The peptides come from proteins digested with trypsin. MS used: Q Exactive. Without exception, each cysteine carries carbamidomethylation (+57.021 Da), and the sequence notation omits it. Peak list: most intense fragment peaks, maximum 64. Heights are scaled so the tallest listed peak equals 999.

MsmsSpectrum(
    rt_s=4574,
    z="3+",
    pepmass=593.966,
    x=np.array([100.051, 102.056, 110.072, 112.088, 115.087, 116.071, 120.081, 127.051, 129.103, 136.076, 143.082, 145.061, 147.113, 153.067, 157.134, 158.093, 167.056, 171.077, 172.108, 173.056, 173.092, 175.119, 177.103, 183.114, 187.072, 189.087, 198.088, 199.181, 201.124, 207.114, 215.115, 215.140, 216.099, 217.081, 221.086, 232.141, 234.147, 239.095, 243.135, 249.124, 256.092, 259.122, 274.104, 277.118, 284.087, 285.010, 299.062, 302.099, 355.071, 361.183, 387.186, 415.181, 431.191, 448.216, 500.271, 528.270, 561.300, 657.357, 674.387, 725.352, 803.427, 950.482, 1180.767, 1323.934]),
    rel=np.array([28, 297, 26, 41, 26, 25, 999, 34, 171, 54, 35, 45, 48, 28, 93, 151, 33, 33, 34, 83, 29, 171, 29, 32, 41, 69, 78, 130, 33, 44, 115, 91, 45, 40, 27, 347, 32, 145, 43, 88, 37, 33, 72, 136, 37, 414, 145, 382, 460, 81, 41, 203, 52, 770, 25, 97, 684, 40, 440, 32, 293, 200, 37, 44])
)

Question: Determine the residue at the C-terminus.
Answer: R, arginine.

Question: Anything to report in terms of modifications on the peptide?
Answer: Yes, it bears deamidation on N1.

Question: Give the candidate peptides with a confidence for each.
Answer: N[+0.9840]GEILNTSFELLSEGR
P(correct): 98%

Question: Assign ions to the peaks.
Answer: 120.081 is imm. F; 448.216 is y4; 561.300 is y5; 674.387 is y6; 302.099 is b3; 232.141 is y2; 102.056 is imm. E; 803.427 is y7; 415.181 is b4; 175.119 is y1; 158.093 is y1-NH3; 277.118 is internal FE; 215.115 is y2-NH3; 528.270 is b5; 215.140 is internal EI-CO; 249.124 is internal FE-CO; 173.056 is b2; 361.183 is y3; 274.104 is a3; 189.087 is internal TS; 431.191 is y4-NH3; 216.099 is y4-NH3++; 145.061 is a2; 243.135 is internal EI; 187.072 is internal GE; 112.088 is imm. R-NH3; 387.186 is a4; 657.357 is y6-NH3; 217.081 is internal SE; 284.087 is b3-H2O; 201.124 is internal LS; 171.077 is internal TS-H2O; 183.114 is internal LS-H2O; 725.352 is b7-H2O; 500.271 is a5

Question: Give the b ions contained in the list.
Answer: b2, b3, b4 and b5.

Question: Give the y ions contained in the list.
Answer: y1, y2, y3, y4, y5, y6 and y7.